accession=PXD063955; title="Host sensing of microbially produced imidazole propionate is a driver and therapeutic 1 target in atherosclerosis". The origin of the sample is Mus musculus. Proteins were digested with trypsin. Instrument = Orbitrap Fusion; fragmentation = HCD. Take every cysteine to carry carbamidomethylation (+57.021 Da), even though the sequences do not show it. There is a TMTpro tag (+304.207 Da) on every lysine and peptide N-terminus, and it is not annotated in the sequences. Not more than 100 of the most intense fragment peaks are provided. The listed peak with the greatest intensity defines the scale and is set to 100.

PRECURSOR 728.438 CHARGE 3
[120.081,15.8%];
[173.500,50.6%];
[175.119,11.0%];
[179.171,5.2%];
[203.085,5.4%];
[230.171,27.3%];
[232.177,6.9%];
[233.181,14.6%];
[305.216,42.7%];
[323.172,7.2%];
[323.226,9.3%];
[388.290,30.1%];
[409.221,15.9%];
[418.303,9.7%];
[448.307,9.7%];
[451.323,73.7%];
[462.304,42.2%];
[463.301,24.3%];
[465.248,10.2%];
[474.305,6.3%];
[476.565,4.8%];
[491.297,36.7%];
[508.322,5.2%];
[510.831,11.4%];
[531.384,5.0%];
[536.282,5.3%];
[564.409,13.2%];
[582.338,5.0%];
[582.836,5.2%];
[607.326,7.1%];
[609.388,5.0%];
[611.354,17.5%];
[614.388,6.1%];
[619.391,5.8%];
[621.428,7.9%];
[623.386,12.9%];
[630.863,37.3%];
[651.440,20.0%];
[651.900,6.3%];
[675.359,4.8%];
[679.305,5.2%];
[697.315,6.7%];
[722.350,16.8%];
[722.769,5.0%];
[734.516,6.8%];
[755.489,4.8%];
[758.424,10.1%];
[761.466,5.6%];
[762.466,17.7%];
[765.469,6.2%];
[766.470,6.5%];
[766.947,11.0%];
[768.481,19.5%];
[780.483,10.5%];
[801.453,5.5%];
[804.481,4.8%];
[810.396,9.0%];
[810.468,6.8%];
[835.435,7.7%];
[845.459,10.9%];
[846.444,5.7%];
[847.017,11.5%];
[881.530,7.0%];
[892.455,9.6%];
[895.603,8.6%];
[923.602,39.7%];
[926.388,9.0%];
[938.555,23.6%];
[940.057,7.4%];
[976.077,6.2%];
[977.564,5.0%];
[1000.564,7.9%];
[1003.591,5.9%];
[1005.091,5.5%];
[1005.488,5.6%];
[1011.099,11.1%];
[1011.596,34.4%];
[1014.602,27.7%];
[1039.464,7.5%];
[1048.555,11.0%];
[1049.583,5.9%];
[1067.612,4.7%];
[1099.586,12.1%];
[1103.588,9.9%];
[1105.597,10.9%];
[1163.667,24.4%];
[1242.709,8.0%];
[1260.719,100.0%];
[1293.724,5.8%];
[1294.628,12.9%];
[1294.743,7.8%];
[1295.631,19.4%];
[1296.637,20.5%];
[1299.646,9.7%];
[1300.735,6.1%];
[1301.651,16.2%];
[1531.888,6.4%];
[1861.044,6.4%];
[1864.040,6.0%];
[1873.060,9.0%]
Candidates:
1. WKPPQGTESIK (99%)
Mods: only the fixed ones; Elemental formula: C82[13C]21H166N18[15N]6O26; Calculated monoisotopic mass: 2182.2932 Da; Intensity explained: 47%; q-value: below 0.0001; Measured neutral mass: 2182.292 Da; Stretches of unproven order: P4-Q5
Interpreted peaks:
305.216: intact tag
323.172: internal PPQ
451.323: y1
462.304: b2++
463.301: a1
491.297: b1
510.831: b3++
564.409: y2
582.338: y8++
582.836: y8++ M+1
614.388: b5-H2O++
623.386: b5++
630.863: y9++
651.440: y3
651.900: b6++
722.769: prec-NH3+++
758.424: b8-NH3++
762.466: y4-H2O
766.947: b8++
780.483: y4
801.453: b9-H2O++
810.468: b9++
847.017: y10++
881.530: y5
895.603: a2
923.602: b2
938.555: y6
1049.583: y7-NH3
1163.667: y8
1242.709: y9-H2O
1260.719: y9
Likely interfering peptide: LISGEEDFSR/2 at m/z 728.89, with y1 175.119, y3 409.221, b2 531.384, b5 804.481, y8 926.388, b7 1048.555